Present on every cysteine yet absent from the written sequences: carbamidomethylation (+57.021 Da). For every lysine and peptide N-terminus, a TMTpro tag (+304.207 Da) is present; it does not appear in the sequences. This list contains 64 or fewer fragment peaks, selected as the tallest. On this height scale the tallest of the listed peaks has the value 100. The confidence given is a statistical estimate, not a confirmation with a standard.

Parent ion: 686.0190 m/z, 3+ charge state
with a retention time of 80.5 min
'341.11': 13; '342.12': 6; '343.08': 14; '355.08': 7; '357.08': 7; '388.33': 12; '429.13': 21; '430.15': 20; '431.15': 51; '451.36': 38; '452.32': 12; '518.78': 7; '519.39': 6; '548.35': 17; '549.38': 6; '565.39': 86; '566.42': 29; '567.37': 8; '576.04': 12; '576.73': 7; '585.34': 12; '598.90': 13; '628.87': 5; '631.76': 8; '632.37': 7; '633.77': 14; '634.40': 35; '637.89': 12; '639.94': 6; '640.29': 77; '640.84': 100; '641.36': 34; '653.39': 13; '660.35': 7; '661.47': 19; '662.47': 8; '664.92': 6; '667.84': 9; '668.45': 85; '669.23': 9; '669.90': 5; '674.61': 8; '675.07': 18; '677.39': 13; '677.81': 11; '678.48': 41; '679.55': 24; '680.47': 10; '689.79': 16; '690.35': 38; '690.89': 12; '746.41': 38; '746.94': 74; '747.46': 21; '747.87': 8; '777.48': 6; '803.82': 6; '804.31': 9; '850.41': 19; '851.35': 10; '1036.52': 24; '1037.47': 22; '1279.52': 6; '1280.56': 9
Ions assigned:
ion	m/z
y1	451.36
y2	565.39
y3	678.48
y4	777.48
y8^2+	668.45
b5	850.41
b6	1036.52
b6^2+	518.78
b7^2+	576.04
b8	1279.52
b8^2+	640.29
b9^2+	689.79
b10^2+	746.41
y2-17	548.35
y3-17	661.47
y1 M+1	452.32
y2-17 M+1	549.38
y2 M+1	566.42
y3-17 M+1	662.47
y3 M+1	679.55
b5 M+1	851.35
Top hit: GDDEEWNEVLNK, very high, 99%
Mods: only the fixed ones
Chemical formula: C77[13C]14H140N18[15N]4O31
Calculated mass: 2055.0406 Da
Protein: RNA cytidine acetyltransferase (NAT10, Q9H0A0)
Residues whose order the peaks leave open: G1-E4

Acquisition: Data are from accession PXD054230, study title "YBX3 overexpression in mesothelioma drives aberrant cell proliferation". Sample: Homo sapiens. Sample details: material: cultured cells; extract: OOPS interface (RNA-bound proteins); mixed conditions: mesothelioma patient-derived cell lines 7T, 8T, 13T and healthy primary control cells. Protease: trypsin. How were the spectra acquired? On Orbitrap Fusion Lumos, using CID. Low-resolution MS/MS; allow 0.5 m/z on fragment masses.